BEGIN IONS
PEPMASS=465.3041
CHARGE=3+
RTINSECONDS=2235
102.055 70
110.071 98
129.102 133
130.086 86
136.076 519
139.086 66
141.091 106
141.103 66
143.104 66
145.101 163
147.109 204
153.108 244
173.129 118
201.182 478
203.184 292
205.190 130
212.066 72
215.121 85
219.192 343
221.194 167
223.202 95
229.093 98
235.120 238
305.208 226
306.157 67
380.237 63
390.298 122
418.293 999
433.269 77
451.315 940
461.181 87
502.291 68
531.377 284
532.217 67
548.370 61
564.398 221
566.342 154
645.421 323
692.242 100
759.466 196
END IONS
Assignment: (itraq8)-LINNAIK(itraq8) - tentative, 50% or (itraq8)-LLNNAIK(itraq8) - tentative, 50%
Mass alone cannot separate the I and L versions.
Neutral mass: 1392.890 Da
Fragment annotation for the leading candidate: {"whole tag": 305.208, "a1": 390.298, "b1": 418.293, "y1": 451.315, "b2": 531.377, "y2": 564.398, "b3": 645.421, "b4": 759.466}

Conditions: Species: Capra hircus. Enzyme: trypsin. The peptides were measured on Q Exactive HF.